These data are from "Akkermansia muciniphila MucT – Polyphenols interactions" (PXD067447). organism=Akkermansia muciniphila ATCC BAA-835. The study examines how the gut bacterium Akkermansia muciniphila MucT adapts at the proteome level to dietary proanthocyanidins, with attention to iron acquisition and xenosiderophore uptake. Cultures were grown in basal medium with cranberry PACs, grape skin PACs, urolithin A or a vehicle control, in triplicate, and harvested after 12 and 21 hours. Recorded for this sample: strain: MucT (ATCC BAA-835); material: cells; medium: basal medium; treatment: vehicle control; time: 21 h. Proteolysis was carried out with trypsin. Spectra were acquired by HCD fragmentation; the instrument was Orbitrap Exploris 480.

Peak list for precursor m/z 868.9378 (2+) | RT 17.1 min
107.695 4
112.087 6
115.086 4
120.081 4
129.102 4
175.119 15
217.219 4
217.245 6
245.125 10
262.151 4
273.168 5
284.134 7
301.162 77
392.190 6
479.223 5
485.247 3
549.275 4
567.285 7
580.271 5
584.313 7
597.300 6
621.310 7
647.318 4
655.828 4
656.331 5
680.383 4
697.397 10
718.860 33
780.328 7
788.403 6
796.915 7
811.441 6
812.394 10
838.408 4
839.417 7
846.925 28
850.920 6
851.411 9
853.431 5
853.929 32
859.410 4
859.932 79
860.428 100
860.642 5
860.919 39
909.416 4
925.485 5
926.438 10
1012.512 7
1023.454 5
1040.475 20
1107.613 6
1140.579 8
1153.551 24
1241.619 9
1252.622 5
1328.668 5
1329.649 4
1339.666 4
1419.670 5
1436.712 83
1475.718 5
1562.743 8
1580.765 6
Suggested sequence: SGRPSVLNNSQTSFSR
ID confidence: 99%
Not ruled out: none
Explained intensity: 77%
Bond coverage: 14 of 15
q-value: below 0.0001
Order taken from the database: S1-G2
Assignments:
| m/z | ion |
|---|---|
| 112.087 | imm(R-NH3) |
| 120.081 | imm(F) |
| 175.119 | y1 |
| 245.125 | y2-NH3 |
| 262.151 | y2 |
| 273.168 | a3 |
| 284.134 | b3-NH3 |
| 301.162 | b3 |
| 392.190 | y3-NH3 |
| 479.223 | y4-NH3 |
| 485.247 | b5 |
| 567.285 | b6-NH3 |
| 580.271 | y5-NH3 |
| 584.313 | b6 |
| 597.300 | y5 |
| 621.310 | b12^2 |
| 655.828 | b13-H2O^2 |
| 656.331 | b13-NH3^2 |
| 680.383 | b7-NH3 |
| 697.397 | b7 |
| 718.860 | y13^2 |
| 788.403 | y14-NH3^2 |
| 796.915 | y14^2 |
| 811.441 | b8 |
| 812.394 | y7 |
| 859.932 | precursor-H2O^2 |
| 860.428 | precursor-NH3^2 |
| 909.416 | y8-NH3 |
| 925.485 | b9 |
| 926.438 | y8 |
| 1012.512 | b10 |
| 1023.454 | y9-NH3 |
| 1040.475 | y9 |
| 1140.579 | b11 |
| 1153.551 | y10 |
| 1241.619 | b12 |
| 1252.622 | y11 |
| 1328.668 | b13 |
| 1339.666 | y12 |
| 1419.670 | y13-NH3 |
| 1436.712 | y13 |
| 1475.718 | b14 |
| 1562.743 | b15 |